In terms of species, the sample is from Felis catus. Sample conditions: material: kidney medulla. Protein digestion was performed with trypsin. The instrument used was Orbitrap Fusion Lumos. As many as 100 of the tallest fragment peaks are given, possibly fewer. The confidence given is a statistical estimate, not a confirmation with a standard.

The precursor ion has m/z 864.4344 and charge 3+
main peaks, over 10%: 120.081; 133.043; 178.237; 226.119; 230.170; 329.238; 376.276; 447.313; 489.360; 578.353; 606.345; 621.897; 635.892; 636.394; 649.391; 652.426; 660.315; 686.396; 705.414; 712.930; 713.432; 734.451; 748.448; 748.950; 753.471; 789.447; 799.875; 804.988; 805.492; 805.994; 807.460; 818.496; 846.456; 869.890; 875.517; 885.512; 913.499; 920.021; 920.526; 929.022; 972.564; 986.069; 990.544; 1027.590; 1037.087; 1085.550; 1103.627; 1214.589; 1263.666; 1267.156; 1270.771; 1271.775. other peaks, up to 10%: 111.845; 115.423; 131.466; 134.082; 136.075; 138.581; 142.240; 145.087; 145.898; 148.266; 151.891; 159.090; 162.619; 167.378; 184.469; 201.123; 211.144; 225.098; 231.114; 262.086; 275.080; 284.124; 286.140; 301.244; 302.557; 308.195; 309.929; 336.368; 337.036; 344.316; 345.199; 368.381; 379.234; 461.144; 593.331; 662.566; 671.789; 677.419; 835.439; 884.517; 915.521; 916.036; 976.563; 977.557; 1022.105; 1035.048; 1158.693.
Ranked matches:
  [TMT6plex]-TFQVLGDLC[Carbamidomethyl]NEGDC[Carbamidomethyl]TYLK[TMT6plex] (confident, 99%)
Elemental formula: C107[13C]8H181N25[15N]2O36S2
Calculated mass: 2590.2813 Da
Matched intensity: 41%
Backbone bonds with an ion: 14 of 17
Taxon: Felis catus
Observed mass: 2590.281 Da
Order not fixed by the main ion series: T1-Q3, G12-D13
Peak labels: y1 +K[TMT6plex] (376.276); y2 +L (489.360); y3 +Y (652.426); y4 +T (753.471); y5 +C[Carbamidomethyl] (913.499); y7 +GD (1085.550); y8 +E (1214.589); b3 +[TMT6plex]-TFQ (606.345); b4 +V (705.414); b5 +L (818.496); b6 +G (875.517); b7 +D (990.544); b8 +L (1103.627); b9 +C[Carbamidomethyl] (1263.666); a3 (578.353); a4 (677.419); int. LGD (286.140); int. C[Carbamidomethyl]NEG (461.144); Imm-F (120.081); Imm-C(cam) (133.043); Imm-Y (136.075); cleaved tag (230.170)
Probable second peptide in the scan: [TMT6plex]-VLEDNK[TMT6plex]LPGAIC[Carbamidomethyl]SLTC[Carbamidomethyl]GGADIGTAMAK[TMT6plex], charge 4, m/z 863.22; its peaks: y2 (447.313); y4 (649.391); b4 (686.396); y6 (807.460); b7 (1270.771)